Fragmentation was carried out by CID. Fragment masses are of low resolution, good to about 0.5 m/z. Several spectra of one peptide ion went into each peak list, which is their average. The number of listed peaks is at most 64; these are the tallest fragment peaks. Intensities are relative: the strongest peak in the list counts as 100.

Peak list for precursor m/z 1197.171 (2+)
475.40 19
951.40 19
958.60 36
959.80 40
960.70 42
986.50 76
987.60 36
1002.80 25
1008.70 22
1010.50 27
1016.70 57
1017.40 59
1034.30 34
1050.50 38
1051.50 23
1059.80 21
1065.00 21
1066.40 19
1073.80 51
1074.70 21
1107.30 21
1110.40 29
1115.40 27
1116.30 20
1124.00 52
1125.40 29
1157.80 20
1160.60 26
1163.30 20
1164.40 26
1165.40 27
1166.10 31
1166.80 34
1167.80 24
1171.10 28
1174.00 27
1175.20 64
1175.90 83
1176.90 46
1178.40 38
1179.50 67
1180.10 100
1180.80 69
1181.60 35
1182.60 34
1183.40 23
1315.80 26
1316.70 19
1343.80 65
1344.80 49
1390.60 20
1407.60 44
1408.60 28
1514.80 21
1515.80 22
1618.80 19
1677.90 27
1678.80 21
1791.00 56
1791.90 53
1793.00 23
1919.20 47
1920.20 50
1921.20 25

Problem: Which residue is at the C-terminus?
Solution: Lysine, i.e. K.

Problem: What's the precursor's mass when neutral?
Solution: The expression (m/z − 1.00728) × 2 evaluates to 2392.327 Da.

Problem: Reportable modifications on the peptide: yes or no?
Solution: The answer is no.

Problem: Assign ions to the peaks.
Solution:
b10 986.50
b13 1343.80
b19^2 1016.70
b17 1791.00
b17 M+1 1791.90
b20^2 1073.80
b13 M+1 1344.80
y12 1407.60
y9 1050.50
b10 M+1 987.60
a10 958.60
y19^2 1034.30
y12 M+1 1408.60
b16 1677.90
a13 1315.80
y9 M+1 1051.50
b15 M+1 1515.80
b16 M+1 1678.80
b15 1514.80
y4 475.40

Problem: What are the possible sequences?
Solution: GRLPPGPTPLPFIGNYLQLNTK (0.99)